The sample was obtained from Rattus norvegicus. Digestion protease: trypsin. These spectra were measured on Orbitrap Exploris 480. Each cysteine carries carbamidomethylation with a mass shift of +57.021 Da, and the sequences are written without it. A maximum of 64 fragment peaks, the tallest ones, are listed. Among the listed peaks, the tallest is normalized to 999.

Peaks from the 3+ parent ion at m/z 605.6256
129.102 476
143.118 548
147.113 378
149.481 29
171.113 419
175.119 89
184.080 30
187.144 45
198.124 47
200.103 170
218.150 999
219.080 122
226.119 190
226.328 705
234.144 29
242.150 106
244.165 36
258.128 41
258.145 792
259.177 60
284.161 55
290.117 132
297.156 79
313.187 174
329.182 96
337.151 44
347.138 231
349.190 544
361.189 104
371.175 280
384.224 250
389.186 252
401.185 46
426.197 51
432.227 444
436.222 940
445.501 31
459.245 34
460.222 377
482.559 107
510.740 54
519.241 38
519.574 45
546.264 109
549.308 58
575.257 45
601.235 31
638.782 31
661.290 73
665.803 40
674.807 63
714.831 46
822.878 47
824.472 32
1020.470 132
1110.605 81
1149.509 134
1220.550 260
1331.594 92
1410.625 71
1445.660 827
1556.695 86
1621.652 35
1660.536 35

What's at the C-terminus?
Arginine, written R.

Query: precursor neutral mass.
Applying (m/z − 1.00728) × 3 yields 1813.855 Da.

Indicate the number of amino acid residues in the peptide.
Its length is 18 residues.

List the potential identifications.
{"AVAQPQAEGSSKDGQGER": "high"}

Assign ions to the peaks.
175.119 -> y1, 546.264 -> y5, 661.290 -> y6, 1020.470 -> y10, 510.740 -> y10++, 1149.509 -> y11, 575.257 -> y11++, 1220.550 -> y12, 674.807 -> y13++, 1445.660 -> y14, 822.878 -> y16++, 171.113 -> b2, 242.150 -> b3, 665.803 -> y13-H2O++, 1556.695 -> y15-NH3, 143.118 -> a2, 297.156 -> internal AQP, 426.197 -> internal PQAE

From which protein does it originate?
Protein piccolo (Pclo, Q9JKS6), residues 1265 to 1282.